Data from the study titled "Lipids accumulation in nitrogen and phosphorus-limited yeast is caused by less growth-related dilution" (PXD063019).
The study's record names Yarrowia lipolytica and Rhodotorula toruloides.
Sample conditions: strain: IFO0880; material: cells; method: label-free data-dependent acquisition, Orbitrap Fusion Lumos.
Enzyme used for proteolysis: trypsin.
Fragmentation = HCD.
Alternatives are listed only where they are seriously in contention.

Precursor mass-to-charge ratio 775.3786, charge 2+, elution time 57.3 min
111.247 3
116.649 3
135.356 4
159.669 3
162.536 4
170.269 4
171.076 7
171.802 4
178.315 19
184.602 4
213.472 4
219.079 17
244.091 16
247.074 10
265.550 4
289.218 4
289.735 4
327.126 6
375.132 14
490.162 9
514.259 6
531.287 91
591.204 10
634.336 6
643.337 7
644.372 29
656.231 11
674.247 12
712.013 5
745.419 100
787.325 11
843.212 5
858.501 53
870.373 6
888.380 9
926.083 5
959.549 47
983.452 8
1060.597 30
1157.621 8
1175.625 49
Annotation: 531.29 is y5, 644.37 is y6, 745.42 is y7, 858.50 is y8, 959.55 is y9, 1060.60 is y10, 1175.63 is y11, 247.07 is b2, 375.13 is b3, 490.16 is b4, 591.20 is b5, 514.26 is y5-NH3, 1157.62 is y11-H2O, 643.34 is y12-H2O(2+), 674.25 is b6-H2O, 787.33 is b7-H2O, 888.38 is b8-H2O, 219.08 is a2, 244.09 is internal QD
Plausible peptides:
#1 DMQDTTITLPSATR (confidence 99%)
PTMs: none
Formula: C63H108N18O25S
Calculated mass: 1548.7454 Da
Intensity explained: 81%
Cleavages seen: 8 of 13
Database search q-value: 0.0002
Precursor neutral mass: 1548.743 Da